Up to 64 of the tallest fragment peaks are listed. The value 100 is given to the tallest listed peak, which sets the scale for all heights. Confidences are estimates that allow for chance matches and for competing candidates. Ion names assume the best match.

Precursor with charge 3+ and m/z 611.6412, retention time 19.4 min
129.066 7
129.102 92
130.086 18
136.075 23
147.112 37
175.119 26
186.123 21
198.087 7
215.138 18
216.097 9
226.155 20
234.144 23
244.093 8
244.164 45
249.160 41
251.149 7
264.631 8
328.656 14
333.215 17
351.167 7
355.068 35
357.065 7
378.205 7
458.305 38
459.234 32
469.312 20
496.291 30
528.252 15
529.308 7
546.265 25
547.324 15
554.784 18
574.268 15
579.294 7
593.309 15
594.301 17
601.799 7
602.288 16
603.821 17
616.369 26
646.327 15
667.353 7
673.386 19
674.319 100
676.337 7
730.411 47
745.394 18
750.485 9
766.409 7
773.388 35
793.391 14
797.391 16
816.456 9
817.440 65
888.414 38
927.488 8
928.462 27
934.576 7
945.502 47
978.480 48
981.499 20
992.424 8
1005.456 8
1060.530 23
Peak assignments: y1 = 147.112; y2 = 234.144; y3 = 333.215; y6 = 616.369; y7 = 673.386; y8 = 730.411; y9 = 817.440; y10 = 945.502; y11 = 1060.530; b5 = 459.234; b6 = 546.265; b7 = 674.319; b8 = 773.388; b9 = 888.414; y1-H2O = 129.102; y1-NH3 = 130.086; y10-H2O = 927.488; y10-NH3 = 928.462; b6-H2O = 528.252; b6-H2O 2+ = 264.631; b7-H2O 2+ = 328.656; a7 = 646.327; a8 = 745.394; internal SQ-H2O = 198.087; internal SQ = 216.097; internal DQ = 244.093
Peptide matches:
#1 RGSSASQVDQSGGPSVVSK - very strong, 99%
Mods: none; Elemental formula: C73H125N25O30; Precursor mass error: -0.4 ppm; Matched intensity: 55%; Protein match: Agenet-like domain-containing protein (100121281, A0A7M7HC41); Location: 574-592; Observed mass: 1831.902 Da; Residues whose order the peaks leave open: R1-A5, P14-V16

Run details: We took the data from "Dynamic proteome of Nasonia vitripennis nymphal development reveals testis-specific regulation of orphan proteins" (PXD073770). Organism: Nasonia vitripennis. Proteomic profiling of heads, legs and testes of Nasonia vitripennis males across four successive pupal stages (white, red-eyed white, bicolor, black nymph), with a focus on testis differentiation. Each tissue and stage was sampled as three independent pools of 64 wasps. Cleaved with trypsin. Data were collected on Q Exactive HF.